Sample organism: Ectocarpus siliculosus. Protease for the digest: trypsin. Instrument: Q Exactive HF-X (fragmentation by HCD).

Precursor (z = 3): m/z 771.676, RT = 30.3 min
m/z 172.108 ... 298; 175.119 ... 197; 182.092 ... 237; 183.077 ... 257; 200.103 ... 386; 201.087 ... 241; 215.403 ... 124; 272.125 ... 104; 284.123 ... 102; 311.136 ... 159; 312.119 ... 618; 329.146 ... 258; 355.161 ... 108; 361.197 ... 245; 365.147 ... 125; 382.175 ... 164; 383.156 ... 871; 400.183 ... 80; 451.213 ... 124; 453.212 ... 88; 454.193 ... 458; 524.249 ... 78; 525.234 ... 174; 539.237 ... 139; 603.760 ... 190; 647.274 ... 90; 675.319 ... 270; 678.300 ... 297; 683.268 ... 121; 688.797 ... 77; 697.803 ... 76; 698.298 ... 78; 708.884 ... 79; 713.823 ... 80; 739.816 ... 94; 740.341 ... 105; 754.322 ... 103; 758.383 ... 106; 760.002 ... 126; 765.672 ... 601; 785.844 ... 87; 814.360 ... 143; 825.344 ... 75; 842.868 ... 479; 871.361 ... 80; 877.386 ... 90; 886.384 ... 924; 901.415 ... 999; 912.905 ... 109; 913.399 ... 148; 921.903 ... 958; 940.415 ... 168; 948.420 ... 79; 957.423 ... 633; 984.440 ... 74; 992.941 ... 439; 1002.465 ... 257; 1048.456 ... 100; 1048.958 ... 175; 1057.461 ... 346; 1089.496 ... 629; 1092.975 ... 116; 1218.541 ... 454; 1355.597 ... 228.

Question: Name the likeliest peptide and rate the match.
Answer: QAEAAASGGGSAHESTPEGQEWR (confidence 0.99)

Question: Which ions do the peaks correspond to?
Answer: 175.119 [y_1+], 361.197 [y_2+], 675.319 [y_5+], 901.415 [y_7+], 451.213 [y_7++], 1002.465 [y_8+], 1089.496 [y_9+], 1218.541 [y_10+], 1355.597 [y_11+], 678.300 [y_11++], 713.823 [y_12++], 785.844 [y_14++], 814.360 [y_15++], 842.868 [y_16++], 886.384 [y_17++], 921.903 [y_18++], 957.423 [y_19++], 992.941 [y_20++], 1057.461 [y_21++], 1092.975 [y_22++], 200.103 [b_2+], 329.146 [b_3+], 400.183 [b_4+], 877.386 [y_17-H2O++], 912.905 [y_18-H2O++], 913.399 [y_18-NH3++], 948.420 [y_19-H2O++], 1048.456 [y_21-H2O++], 1048.958 [y_21-NH3++], 182.092 [b_2-H2O+], 183.077 [b_2-NH3+], 311.136 [b_3-H2O+], 312.119 [b_3-NH3+], 382.175 [b_4-H2O+], 383.156 [b_4-NH3+], 453.212 [b_5-H2O+], 454.193 [b_5-NH3+], 524.249 [b_6-H2O+], 525.234 [b_6-NH3+], 940.415 [b_12-H2O+], 539.237 [b_13-H2O++], 603.760 [b_14-H2O++], 647.274 [b_15-H2O++], 697.803 [b_16-H2O++], 698.298 [b_16-NH3++], 172.108 [a_2+], 765.672 [prec-H2O+++], 201.087 [internal AE], 272.125 [internal AEA], 284.123 [internal PEG]